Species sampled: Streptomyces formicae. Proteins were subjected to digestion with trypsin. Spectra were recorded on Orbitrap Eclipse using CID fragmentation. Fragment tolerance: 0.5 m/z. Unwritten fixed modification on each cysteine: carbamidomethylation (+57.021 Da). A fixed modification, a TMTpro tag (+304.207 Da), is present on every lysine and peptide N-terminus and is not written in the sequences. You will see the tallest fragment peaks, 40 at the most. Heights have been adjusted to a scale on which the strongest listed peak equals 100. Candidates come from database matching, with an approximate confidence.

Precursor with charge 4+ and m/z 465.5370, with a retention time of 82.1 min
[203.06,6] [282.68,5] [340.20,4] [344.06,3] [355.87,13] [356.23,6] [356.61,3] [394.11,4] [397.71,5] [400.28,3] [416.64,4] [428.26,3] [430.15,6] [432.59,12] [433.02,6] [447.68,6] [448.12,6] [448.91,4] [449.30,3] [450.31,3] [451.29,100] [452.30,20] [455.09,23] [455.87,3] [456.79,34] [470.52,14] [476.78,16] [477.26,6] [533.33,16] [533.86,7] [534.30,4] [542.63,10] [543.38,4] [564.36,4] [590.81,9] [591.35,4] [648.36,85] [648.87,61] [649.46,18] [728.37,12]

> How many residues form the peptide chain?
Residues: 11.

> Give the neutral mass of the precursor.
1858.119 Da. Working: subtract the proton mass 1.00728 from the m/z, then multiply by 4.

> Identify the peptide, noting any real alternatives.
HIVAQVIDDIK
Probability correct: 0.99
Alternative assignments: none in contention

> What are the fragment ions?
y1 = 451.29, b9^2 = 648.36, y1 13C = 452.30, b6^2 = 476.78, b7^2 = 533.33, b8^2 = 590.81, y2 = 564.36

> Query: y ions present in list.
y1 and y2.

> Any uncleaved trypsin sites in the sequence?
The peptide contains none.

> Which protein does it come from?
Large ribosomal subunit protein uL18 (rplR, A0A291QDP9), residues 46 to 56.